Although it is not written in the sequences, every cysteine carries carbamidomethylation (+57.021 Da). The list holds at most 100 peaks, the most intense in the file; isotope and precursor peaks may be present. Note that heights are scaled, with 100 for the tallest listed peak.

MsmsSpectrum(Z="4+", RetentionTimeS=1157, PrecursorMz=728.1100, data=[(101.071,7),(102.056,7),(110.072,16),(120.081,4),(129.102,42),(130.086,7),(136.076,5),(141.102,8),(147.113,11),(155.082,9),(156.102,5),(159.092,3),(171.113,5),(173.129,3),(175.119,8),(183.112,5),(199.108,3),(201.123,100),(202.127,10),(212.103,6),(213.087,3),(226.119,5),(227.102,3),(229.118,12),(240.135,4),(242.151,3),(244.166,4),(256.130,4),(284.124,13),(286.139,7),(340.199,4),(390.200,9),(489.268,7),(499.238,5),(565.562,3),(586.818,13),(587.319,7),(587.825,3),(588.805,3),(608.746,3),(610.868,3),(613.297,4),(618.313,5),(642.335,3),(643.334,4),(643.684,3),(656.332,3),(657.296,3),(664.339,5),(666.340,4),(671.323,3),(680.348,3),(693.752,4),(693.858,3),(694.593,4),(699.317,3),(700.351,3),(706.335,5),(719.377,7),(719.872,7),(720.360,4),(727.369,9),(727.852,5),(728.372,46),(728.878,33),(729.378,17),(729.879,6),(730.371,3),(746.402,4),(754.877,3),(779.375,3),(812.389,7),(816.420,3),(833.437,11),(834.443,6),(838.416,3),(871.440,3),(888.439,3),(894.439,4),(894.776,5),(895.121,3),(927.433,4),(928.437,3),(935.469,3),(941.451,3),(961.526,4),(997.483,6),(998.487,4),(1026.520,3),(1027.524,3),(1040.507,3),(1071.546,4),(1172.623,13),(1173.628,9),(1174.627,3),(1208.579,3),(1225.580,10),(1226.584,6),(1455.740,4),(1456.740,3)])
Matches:
1. DIGSSSKDHLQGLDPGEPNKSKEVGGEK picked at isotope +1 (tentative)
2. DIGSSSKDHLQ[+0.9840]GLDPGEPNKSKEVGGEK (speculative)
Source protein: G patch domain-containing protein 8 (GPATCH8, Q9UKJ3); Position in protein: 594-621; Species: Homo sapiens
Annotation, assuming the first: 201.123 [a2], 129.102 [y1-18], 110.072 [imm. H], 284.124 [int PGE], 1172.623 [y11], 586.818 [y11^2+], 229.118 [b2], 833.437 [y8], 147.113 [y1], 1225.580 [b12], 202.127 [a2 iso1], 1173.628 [y11 iso1], 390.200 [y4], 155.082 [int PG], 286.139 [b3], 130.086 [y1-17], 102.056 [imm. E], 587.319 [y11^2+ iso1], 719.377 [y14-18^2+], 719.872 [y14-18^2+ iso1], 101.071 [imm. Q], 489.268 [y5], 1226.584 [b12 iso1], 834.443 [y8 iso1], 212.103 [int PN], 618.313 [y6], 171.113 [int IG], 927.433 [b9], 340.199 [int PNK], 613.297 [b12^2+], 1455.740 [y14], 961.526 [y9], 746.402 [y7], 213.087 [int DP], 1456.740 [y14 iso1], 928.437 [b9 iso1], 242.151 [int LQ], 642.335 [y12-18^2+], 1040.507 [b10], 671.323 [y13-17^2+], 816.420 [y8-17], 587.825 [y11^2+ iso2], 227.102 [int EP], 199.108 [int EP-28], 1174.627 [y11 iso2]

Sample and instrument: Species sampled: Homo sapiens. Sample conditions: material: peripheral blood mononuclear cells; treatment: inflammatory stimulation; extract: nuclear proteins; method: Q Exactive LC-MS/MS. Digestion: trypsin. Fragmented by HCD.